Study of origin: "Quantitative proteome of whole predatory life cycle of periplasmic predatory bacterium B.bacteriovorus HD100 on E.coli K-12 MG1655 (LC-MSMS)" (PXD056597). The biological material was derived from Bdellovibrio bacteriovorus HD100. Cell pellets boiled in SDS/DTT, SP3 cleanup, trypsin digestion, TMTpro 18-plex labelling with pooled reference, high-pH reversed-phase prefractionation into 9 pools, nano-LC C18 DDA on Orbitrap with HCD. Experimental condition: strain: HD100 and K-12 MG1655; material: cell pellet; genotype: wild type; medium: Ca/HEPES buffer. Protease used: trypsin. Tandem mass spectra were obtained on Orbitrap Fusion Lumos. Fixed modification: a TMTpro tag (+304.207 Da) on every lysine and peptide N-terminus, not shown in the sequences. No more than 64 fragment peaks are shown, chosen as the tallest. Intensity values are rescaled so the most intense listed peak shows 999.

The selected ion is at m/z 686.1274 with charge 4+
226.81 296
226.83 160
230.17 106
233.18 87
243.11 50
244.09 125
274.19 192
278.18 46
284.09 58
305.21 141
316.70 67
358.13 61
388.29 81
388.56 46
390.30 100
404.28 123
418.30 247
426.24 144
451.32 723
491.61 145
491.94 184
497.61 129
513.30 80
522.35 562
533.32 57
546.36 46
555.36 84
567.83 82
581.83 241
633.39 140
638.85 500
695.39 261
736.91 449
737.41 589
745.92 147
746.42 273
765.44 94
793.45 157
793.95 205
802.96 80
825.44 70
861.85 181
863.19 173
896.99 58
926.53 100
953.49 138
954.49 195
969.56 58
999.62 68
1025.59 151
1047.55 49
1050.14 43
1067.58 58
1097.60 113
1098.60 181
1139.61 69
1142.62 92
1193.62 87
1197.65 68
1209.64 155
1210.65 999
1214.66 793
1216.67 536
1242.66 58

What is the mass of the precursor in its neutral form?
In daltons, 2740.480, from (m/z − 1.00728) × 4.

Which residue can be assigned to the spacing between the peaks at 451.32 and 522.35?
The difference is 71.03, which corresponds to alanine (A), residue mass 71.04.

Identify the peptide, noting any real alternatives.
1) LHLEEVHNITIMGGQDQAK (99%)

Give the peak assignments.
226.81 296 ?
226.83 160 ?
230.17 106 ?
233.18 87 ?
243.11 50 internal GGQ
244.09 125 internal QD
274.19 192 ?
278.18 46 b2^2+
284.09 58 ?
305.21 141 whole tag
316.70 67 ?
358.13 61 internal GGQD
388.29 81 ?
388.56 46 ?
390.30 100 a1
404.28 123 ?
418.30 247 b1
426.24 144 b8^3+
451.32 723 y1
491.61 145 ?
491.94 184 ?
497.61 129 b10^3+
513.30 80 b6^2+
522.35 562 y2
533.32 57 ?
546.36 46 ?
555.36 84 b2
567.83 82 ?
581.83 241 b7^2+
633.39 140 y3-NH3
638.85 500 b8^2+
695.39 261 b9^2+
736.91 449 b10-H2O^2+
737.41 589 b10-H2O^2+ 13C
745.92 147 b10^2+
746.42 273 ?
765.44 94 y4
793.45 157 b11-H2O^2+
793.95 205 b11-H2O^2+ 13C
802.96 80 ?
825.44 70 ?
861.85 181 ?
863.19 173 ?
896.99 58 ?
926.53 100 b5
953.49 138 ?
954.49 195 ?
969.56 58 ?
999.62 68 ?
1025.59 151 b6
1047.55 49 ?
1050.14 43 ?
1067.58 58 ?
1097.60 113 ?
1098.60 181 ?
1139.61 69 ?
1142.62 92 ?
1193.62 87 ?
1197.65 68 ?
1209.64 155 ?
1210.65 999 ?
1214.66 793 ?
1216.67 536 ?
1242.66 58 ?